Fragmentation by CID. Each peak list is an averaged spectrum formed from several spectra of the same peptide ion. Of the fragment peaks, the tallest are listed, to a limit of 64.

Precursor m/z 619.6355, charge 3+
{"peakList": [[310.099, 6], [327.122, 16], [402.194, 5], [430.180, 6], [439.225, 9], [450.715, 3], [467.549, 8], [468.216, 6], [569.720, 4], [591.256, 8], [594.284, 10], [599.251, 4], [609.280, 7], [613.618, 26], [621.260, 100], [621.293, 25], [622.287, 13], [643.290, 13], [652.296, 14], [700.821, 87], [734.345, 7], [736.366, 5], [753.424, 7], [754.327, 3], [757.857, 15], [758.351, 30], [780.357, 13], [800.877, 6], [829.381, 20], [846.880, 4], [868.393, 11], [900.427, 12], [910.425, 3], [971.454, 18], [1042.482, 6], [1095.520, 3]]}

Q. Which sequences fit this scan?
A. QQSLPSSSAAAAHSVQC[+57.0215]K
Assignment confidence: 99%

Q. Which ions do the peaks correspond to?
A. 327.122 b3-NH3, 430.180 internal PSSSA, 439.225 b4-H2O, 450.715 y8++, 613.618 p-H2O+++, 621.293 y5, 622.287 y5 M+1, 643.290 y13-H2O++, 652.296 y13++, 700.821 y14++, 758.351 y6, 800.877 y16++, 829.381 y7, 846.880 b17-H2O++, 868.393 b9-H2O, 900.427 y8, 971.454 y9, 1042.482 y10

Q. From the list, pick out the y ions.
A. y5, y6, y7, y8, y9, y10, y13, y14 and y16.